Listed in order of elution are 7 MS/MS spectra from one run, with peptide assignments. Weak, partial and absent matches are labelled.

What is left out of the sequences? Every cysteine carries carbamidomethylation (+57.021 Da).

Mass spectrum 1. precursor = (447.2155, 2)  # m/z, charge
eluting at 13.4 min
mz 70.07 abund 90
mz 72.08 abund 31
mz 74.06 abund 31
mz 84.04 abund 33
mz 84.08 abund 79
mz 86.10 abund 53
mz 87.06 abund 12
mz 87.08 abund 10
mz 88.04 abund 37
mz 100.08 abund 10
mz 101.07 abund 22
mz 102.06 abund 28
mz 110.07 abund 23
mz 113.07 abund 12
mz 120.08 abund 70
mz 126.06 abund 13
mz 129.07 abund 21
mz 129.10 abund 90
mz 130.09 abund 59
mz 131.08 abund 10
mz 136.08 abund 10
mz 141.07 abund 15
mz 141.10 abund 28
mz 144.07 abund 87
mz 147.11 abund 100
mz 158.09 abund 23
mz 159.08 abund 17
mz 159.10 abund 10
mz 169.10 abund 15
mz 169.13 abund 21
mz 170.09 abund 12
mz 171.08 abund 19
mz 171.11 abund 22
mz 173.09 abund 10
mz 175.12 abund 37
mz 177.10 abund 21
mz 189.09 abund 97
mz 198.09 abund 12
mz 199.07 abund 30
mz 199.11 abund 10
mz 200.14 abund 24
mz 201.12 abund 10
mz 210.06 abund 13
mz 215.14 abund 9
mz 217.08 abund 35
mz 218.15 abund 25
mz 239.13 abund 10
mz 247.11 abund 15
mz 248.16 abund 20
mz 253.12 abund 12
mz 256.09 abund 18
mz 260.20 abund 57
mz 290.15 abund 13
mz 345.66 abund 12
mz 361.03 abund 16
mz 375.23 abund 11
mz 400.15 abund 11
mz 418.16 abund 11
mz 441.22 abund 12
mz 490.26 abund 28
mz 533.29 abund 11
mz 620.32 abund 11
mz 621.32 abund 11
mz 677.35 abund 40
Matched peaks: 147.11 y1 +K | 260.20 y2 +I | 375.23 y3 +D | 533.29 y5 +GT | 620.32 y6 +S | 677.35 y7 +G | 217.08 b2 +DT | 418.16 b5 +GSG | 129.10 y1-H2O | 130.09 y1-NH3 | 199.07 b2-H2O | 256.09 b3-H2O | 400.15 b5-H2O | 88.04 a1 | 189.09 a2 | 74.06 T immonium | 84.08 K-NH3 immonium | 86.10 L/I immonium
First choice: DTGSGTDIK [0.99]
Molecular formula: C35H60N10O17
Theoretical neutral mass: 892.4138 Da
Matched intensity: 44%
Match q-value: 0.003
Source protein: Activator of Hsp90 ATPase AHSA1-like N-terminal domain-containing protein (ahsa-1, Q93168)
Order not shown by the fragments: D1-T2

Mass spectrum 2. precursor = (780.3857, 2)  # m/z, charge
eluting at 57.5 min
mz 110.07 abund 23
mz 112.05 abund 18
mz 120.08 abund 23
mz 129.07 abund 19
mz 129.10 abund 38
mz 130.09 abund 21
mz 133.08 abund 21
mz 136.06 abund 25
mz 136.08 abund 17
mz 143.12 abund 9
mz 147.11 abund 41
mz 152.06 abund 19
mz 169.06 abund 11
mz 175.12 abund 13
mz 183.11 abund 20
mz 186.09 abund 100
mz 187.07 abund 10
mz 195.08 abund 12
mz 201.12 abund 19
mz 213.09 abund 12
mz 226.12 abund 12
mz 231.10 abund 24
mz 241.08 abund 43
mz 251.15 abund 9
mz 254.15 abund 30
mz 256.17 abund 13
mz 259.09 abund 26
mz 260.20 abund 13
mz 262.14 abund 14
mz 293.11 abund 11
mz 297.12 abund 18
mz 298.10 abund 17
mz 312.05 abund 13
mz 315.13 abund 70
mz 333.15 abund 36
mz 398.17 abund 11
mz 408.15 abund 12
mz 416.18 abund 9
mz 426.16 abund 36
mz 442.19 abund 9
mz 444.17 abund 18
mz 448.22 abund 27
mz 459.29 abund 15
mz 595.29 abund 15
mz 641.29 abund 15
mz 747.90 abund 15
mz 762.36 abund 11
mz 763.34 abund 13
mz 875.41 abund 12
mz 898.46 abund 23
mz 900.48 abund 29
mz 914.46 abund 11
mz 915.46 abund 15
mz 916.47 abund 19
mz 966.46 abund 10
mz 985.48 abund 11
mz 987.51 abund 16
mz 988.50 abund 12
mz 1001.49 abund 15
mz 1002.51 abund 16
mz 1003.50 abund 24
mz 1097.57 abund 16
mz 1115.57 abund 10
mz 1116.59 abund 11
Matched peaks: 147.11 y1 +K | 260.20 y2 +L | 459.29 y4 +AQ | 916.47 y8 | 1003.50 y9 +S | 1116.59 y10 +I | 259.09 b2 +EE | 444.17 b4 +GQ | 129.10 y1-H2O | 130.09 y1-NH3 | 898.46 y8-H2O | 985.48 y9-H2O | 241.08 b2-H2O | 298.10 b3-H2O | 426.16 b4-H2O | 231.10 a2 | 416.18 a4 | 297.12 int(EGQ-H2O) | 315.13 int(EGQ)
First choice: EEGQISP(+15.99)QTDAQLK [0.70]

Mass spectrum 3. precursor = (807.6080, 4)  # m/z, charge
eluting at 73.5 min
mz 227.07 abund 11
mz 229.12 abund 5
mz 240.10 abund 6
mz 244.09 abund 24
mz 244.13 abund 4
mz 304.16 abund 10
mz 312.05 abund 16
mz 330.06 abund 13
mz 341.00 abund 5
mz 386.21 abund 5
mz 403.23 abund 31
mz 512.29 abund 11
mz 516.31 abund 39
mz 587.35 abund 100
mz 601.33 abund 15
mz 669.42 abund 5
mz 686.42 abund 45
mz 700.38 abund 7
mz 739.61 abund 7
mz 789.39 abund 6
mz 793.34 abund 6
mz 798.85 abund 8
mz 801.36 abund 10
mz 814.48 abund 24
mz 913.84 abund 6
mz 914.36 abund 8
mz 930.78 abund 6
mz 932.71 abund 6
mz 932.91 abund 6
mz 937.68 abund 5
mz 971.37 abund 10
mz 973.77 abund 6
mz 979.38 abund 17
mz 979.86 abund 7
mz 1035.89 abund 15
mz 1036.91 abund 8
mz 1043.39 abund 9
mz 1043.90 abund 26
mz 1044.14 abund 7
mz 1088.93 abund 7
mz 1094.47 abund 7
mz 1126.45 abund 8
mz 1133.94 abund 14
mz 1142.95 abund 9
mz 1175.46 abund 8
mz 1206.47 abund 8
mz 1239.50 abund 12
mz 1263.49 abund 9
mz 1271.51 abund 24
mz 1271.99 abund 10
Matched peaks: 304.16 y2 +ER | 403.23 y3 +V | 516.31 y4 +I | 587.35 y5 +A | 686.42 y6 +V | 814.48 y7 +Q | 244.09 b2 +DQ | 979.38 b15++ | 1043.90 b16++ +E | 1142.95 b18++ +PT | 1271.51 b20++ +EQ | 386.21 y3-NH3 | 227.07 b2-NH3 | 1133.94 b18-H2O++ | 229.12 int(VE)
First choice: DQEM(+31.99)NYEESRREQDDEPTEQVAIVER [0.35]

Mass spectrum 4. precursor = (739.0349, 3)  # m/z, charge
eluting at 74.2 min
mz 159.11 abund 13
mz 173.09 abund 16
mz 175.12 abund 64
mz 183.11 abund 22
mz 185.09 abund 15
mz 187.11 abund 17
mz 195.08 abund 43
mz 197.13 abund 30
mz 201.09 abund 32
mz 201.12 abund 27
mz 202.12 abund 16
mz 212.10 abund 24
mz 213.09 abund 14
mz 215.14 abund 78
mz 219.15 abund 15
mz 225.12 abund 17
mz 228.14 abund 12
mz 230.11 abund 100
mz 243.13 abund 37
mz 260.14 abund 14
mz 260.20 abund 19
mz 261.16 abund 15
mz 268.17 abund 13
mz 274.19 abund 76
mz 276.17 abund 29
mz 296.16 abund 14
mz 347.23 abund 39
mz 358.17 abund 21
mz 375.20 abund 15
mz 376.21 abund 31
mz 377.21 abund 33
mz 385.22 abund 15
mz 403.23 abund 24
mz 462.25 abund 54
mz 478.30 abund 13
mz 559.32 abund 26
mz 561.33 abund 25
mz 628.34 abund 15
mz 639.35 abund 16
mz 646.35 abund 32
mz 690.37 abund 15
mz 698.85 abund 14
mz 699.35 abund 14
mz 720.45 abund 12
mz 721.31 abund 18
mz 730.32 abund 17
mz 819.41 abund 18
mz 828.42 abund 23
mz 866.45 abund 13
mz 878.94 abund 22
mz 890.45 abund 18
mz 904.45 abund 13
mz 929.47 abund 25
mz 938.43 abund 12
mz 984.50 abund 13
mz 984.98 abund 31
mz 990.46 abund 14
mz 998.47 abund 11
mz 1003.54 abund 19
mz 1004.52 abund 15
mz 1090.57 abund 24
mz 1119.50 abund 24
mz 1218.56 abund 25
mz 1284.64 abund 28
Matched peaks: 260.20 y2 +IK | 347.23 y3 +S | 462.25 y4 +N(+0.98) | 561.33 y5 +V | 690.37 y6 +E | 819.41 y7 +E | 890.45 y8 +A | 1003.54 y9 +L | 1090.57 y10 +S | 1284.64 y12 +GH | 828.42 y16++ | 878.94 y17++ +T | 929.47 y18++ +T | 230.11 b2 +TQ | 358.17 b3 +Q | 698.85 b14++ | 984.50 y19-H2O++ | 984.98 y19-NH3++ | 212.10 b2-H2O | 213.09 b2-NH3 | 202.12 a2 | 699.35 b14++ iso1
First choice: TQQTTGSQVGHSLAEEVN(+0.98)SIK [0.99]
Molecular formula: C91H151N27O37
Theoretical neutral mass: 2214.0764 Da
Matched intensity: 37%
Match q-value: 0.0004
Source protein: Major sperm protein (CELE_F53B6.4, Q9XVN1)
Order not shown by the fragments: T1-Q2, G6-V9, G10-H11, I20-K21

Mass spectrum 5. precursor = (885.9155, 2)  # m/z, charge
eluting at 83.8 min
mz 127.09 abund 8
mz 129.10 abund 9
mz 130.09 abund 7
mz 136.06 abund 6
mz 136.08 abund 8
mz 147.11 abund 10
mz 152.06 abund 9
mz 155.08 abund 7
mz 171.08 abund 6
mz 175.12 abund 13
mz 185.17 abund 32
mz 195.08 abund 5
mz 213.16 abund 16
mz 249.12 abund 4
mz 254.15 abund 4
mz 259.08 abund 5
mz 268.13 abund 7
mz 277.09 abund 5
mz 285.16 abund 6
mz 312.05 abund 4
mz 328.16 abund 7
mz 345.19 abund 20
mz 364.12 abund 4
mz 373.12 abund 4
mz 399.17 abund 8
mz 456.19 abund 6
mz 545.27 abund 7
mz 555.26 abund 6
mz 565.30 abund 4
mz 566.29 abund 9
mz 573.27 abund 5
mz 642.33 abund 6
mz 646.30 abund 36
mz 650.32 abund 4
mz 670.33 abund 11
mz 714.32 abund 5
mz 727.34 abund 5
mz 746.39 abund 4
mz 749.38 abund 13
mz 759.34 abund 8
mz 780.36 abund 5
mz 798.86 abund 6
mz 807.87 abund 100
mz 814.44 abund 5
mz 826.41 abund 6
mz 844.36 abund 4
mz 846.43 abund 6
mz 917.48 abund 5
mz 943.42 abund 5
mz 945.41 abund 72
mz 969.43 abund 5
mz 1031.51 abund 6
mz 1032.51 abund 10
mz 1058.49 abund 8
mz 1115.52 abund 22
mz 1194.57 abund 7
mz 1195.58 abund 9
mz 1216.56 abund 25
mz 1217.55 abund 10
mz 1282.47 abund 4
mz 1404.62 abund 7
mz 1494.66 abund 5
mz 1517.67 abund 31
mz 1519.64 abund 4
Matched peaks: 175.12 y1 +R | 345.19 y3 +P(+15.99)G | 646.30 y6 +P(+15.99)GM | 945.41 y9 +P(+15.99)GE | 1058.49 y10 +L | 1115.52 y11 +G | 1216.56 y12 +T | 1404.62 y14 +GM | 1517.67 y15 +P(+15.99) | 759.34 y15++ | 807.87 y16++ +P | 254.15 b3 +VGP | 555.26 b6 +P(+15.99)GM | 826.41 b9 +TGL | 328.16 y3-NH3 | 798.86 y16-H2O++ | 129.10 a2 | 127.09 int(GP-CO) | 155.08 int(GP) | 171.08 int(P(+15.99)G) | 268.13 int(GPP(+15.99)) | 399.17 int(PP(+15.99)GM) | 573.27 int(P(+15.99)GMTGL)
First choice: VGPP(+15.99)GMTGLP(+15.99)GEP(+15.99)GMP(+15.99)GR [0.50]; VGPP(+15.99)GMTGLP(+15.99)GEPGM(+15.99)P(+15.99)GR [0.15]

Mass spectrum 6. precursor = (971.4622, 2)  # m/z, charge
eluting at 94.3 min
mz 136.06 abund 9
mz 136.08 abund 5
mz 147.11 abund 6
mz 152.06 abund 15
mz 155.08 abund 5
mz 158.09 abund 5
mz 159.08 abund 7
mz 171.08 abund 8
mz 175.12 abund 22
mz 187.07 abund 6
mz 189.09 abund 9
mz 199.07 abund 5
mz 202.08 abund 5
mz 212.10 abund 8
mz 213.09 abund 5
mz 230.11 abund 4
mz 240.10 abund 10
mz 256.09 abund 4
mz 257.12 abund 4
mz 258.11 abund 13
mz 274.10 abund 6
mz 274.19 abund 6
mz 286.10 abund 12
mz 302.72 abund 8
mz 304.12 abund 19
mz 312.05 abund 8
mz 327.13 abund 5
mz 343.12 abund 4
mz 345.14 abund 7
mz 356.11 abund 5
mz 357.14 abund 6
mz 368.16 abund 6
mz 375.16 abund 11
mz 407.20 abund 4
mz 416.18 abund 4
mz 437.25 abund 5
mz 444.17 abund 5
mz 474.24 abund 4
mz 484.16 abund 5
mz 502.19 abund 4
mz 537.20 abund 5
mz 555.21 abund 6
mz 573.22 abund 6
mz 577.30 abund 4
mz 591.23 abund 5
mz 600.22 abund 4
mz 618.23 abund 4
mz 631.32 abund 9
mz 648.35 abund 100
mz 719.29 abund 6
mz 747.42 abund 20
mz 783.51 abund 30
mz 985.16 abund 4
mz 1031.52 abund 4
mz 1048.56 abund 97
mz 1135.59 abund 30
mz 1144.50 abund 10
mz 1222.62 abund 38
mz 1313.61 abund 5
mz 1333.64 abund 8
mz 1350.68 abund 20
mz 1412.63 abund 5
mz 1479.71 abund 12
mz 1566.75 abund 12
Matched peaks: 175.12 y1 +R | 274.19 y2 +V | 437.25 y3 +Y | 648.35 y5 +PN | 747.42 y6 +V | 1048.56 y9 +PGF | 1135.59 y10 +S | 1222.62 y11 +S | 1350.68 y12 +Q | 1479.71 y13 +E | 1566.75 y14 +S | 189.09 b2 +TS | 304.12 b3 +D | 375.16 b4 +A | 591.23 b6 +SE | 719.29 b7 +Q | 158.09 y1-NH3 | 631.32 y5-NH3 | 1031.52 y9-NH3 | 1333.64 y12-NH3 | 171.08 b2-H2O | 286.10 b3-H2O | 357.14 b4-H2O | 444.17 b5-H2O | 573.22 b6-H2O | 155.08 int(PG) | 159.08 int(AS) | 187.07 int(DA) | 212.10 int(PN) | 230.11 int(EQ-CO) | 240.10 int(EQ-H2O) | 256.09 int(SDA-H2O) | 258.11 int(EQ) | 274.10 int(SDA) | 327.13 int(SEQ-H2O) | 345.14 int(SEQ) | 416.18 int(ASEQ) | 474.24 int(VPNY) | 136.08 Y immonium
First choice: TSDASEQSSPGFVPNYVR at M+1 [0.90]
Molecular formula: C83H125N23O31
Theoretical neutral mass: 1939.8912 Da
Matched intensity: 77%
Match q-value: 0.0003
Source protein: ANK_REP_REGION domain-containing protein (CELE_R31.2, Q22015)
Order not shown by the fragments: T1-S2, P10-F12, P14-N15

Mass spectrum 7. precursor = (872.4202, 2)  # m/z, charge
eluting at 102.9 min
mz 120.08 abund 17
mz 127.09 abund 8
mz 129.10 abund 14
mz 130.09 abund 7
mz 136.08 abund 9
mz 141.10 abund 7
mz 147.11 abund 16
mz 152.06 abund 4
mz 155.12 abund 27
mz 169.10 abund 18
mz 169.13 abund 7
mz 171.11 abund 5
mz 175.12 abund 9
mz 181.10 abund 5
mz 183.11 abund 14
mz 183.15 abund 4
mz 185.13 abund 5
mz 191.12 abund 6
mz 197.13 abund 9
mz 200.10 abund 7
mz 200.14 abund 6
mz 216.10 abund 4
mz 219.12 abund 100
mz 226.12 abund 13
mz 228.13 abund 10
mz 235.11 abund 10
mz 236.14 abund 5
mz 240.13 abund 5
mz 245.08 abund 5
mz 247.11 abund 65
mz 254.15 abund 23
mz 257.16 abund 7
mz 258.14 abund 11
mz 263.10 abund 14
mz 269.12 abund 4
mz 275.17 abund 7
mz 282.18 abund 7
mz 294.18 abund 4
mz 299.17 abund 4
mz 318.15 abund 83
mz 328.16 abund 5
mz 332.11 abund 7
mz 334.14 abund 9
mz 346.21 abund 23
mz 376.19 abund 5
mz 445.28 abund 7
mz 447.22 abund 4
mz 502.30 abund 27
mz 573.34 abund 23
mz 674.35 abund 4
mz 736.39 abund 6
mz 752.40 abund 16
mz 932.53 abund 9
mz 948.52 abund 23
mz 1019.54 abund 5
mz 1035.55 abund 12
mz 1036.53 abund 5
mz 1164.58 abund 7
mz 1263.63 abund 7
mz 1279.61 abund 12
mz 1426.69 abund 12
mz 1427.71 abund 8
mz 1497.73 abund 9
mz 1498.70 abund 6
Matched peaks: 147.11 y1 +K | 275.17 y2 +Q | 346.21 y3 +A | 445.28 y4 +V | 502.30 y5 +G | 573.34 y6 +A | 736.39 y7 +Y | 948.52 y9 +P(+15.99)V | 1035.55 y10 +S | 1164.58 y11 +E | 1279.61 y12 +D | 1426.69 y13 +F | 1497.73 y14 +A | 247.11 b2 +M(+15.99)V | 318.15 b3 +A | 129.10 y1-H2O | 130.09 y1-NH3 | 257.16 y2-H2O | 258.14 y2-NH3 | 183.11 b2-CH4SO | 254.15 b3-CH4SO | 219.12 a2 | 171.11 int(VA) | 200.10 int(AQ) | 228.13 int(AGV) | 235.11 int(YA) | 245.08 int(DE) | 263.10 int(FD) | 299.17 int(VAQ) | 332.11 int(DES) | 334.14 int(AFD) | 376.19 int(P(+15.99)VY) | 447.22 int(P(+15.99)VYA) | 120.08 F immonium | 136.08 Y immonium
First choice: M(+15.99)VAFDESP(+15.99)VYAGVAQK [0.65]

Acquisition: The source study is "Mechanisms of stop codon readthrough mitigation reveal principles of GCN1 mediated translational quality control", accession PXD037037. Organisms in this study: Caenorhabditis elegans and Homo sapiens. Peptides were produced with trypsin as the protease. Instrument and fragmentation method: Q Exactive HF, HCD.